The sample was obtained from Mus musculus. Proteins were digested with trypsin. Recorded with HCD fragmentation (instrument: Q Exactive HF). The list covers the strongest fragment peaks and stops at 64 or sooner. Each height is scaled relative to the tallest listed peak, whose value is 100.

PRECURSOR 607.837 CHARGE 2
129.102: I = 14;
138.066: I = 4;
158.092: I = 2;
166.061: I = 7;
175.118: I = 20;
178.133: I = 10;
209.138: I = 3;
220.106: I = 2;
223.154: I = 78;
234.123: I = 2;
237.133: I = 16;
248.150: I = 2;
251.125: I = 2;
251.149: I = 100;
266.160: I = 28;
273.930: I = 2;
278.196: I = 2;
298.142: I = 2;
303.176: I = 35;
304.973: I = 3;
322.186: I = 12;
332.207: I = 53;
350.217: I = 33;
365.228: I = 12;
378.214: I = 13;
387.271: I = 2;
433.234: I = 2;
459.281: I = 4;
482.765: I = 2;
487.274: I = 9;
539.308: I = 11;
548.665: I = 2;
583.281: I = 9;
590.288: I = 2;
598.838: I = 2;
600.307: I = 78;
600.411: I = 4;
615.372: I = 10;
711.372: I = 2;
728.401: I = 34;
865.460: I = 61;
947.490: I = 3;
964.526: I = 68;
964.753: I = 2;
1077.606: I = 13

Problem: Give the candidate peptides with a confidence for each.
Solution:
1. HLVHKPAEQR, probability 99%

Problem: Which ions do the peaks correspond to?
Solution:
- 251.149: b_2
- 600.307: y_5
- 223.154: a_2
- 964.526: y_8
- 865.460: y_7
- 332.207: b_3-H2O
- 303.176: y_2
- 728.401: y_6
- 350.217: b_3
- 266.160: HK internal
- 175.118: y_1
- 237.133: VH internal
- 1077.606: y_9
- 365.228: VHK internal
- 539.308: y_9++
- 615.372: b_5
- 583.281: y_5-NH3
- 487.274: b_4
- 459.281: a_4
- 209.138: VH-CO internal
- 947.490: y_8-NH3
- 482.765: y_8++
- 711.372: y_6-NH3
- 433.234: y_7++
- 158.092: y_1-NH3
- 598.838: parent-H2O++

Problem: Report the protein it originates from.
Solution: Ribonucleoside-diphosphate reductase subunit M2 (Rrm2, P11157), residues 280 to 289.

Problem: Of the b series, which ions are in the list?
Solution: b2, b3, b4 and b5.

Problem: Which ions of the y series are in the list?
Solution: y1, y2, y5, y6, y7, y8 and y9.